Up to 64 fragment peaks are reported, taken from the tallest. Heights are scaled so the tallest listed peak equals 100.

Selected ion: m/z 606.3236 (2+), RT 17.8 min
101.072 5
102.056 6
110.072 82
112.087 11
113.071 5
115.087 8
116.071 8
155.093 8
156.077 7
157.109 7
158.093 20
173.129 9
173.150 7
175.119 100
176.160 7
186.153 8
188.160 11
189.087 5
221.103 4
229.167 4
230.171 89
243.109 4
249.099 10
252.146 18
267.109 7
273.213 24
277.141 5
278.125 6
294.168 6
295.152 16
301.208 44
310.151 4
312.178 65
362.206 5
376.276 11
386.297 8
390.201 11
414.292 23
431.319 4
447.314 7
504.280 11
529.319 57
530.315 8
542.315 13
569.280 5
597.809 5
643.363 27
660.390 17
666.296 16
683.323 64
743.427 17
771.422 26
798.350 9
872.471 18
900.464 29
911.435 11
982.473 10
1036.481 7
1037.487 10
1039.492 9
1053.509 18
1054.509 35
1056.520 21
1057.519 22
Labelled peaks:
m/z 175.119: y1
m/z 312.178: y2
m/z 569.280: y4
m/z 683.323: y5
m/z 798.350: y6
m/z 911.435: y7
m/z 301.208: b1
m/z 414.292: b2
m/z 529.319: b3
m/z 643.363: b4
m/z 771.422: b5
m/z 900.464: b6
m/z 157.109: y1-H2O
m/z 158.093: y1-NH3
m/z 294.168: y2-H2O
m/z 295.152: y2-NH3
m/z 666.296: y5-NH3
m/z 273.213: a1
m/z 386.297: a2
m/z 743.427: a5
m/z 872.471: a6
m/z 597.809: prec-NH3++
m/z 243.109: NQ internal
m/z 249.099: EH-H2O internal
m/z 267.109: EH internal
m/z 101.072: imm. Q
m/z 102.056: imm. E
m/z 110.072: imm. H
m/z 112.087: imm. R-NH3
m/z 230.171: intact tag
Putative IDs:
* [TMT6plex]-AIDNQEHR 99%
Mods: a TMT 6/10/11-plex tag on the N-terminus
Molecular formula: C47[13C]4H83N16[15N]O17
Theoretical neutral mass: 1210.6257 Da
Protein: Protein LSM14 homolog A (Lsm14a, Q8K2F8)
Position in protein: 230-237
Precursor neutral mass: 1210.633 Da

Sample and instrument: Species: Mus musculus. Sample details: material: skeletal muscle. Enzymatic digestion was performed using trypsin. Spectra from Q Exactive HF.